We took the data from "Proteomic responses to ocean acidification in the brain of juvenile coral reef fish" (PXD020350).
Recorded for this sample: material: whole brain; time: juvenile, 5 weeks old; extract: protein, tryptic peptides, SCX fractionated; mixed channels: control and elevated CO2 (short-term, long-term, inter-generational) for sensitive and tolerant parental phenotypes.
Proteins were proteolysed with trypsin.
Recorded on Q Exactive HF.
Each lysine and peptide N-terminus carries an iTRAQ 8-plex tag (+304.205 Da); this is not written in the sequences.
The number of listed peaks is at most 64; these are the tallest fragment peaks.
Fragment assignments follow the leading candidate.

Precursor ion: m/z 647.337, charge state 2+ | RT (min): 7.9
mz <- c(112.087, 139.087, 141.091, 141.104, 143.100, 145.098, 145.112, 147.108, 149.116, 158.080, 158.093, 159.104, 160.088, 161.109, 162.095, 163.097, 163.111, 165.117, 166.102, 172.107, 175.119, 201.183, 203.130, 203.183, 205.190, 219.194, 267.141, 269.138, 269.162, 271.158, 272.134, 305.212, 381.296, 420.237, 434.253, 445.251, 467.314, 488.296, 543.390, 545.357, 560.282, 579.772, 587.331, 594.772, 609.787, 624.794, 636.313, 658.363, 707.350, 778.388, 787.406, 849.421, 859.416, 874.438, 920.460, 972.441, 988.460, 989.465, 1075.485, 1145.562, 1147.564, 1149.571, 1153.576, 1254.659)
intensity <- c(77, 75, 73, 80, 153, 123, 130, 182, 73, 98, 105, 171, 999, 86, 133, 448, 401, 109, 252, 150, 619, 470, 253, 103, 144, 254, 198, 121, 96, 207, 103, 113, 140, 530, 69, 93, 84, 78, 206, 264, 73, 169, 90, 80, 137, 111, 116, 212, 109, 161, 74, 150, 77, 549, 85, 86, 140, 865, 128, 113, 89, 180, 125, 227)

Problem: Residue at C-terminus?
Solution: Arginine, R.

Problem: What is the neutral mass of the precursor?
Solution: A neutral mass of 1292.659 Da follows from (m/z − 1.00728) × 2.

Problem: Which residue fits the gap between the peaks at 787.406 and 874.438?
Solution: The gap is 87.032, which matches serine (S), residue mass 87.032.

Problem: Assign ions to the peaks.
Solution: immonium R-17 112.087, y_1-17 158.093, y_1 175.119, cleaved tag 305.212, b_1 420.237, y_4 445.251, y_6 587.331, b_3 636.313, y_7 658.363, b_4 707.350, b_5 778.388, y_8 787.406, b_6 849.421, y_9 874.438, b_7 920.460

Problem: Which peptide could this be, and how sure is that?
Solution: DSEAAAAQAR
Match probability: 99%

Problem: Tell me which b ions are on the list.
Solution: b1, b3, b4, b5, b6 and b7.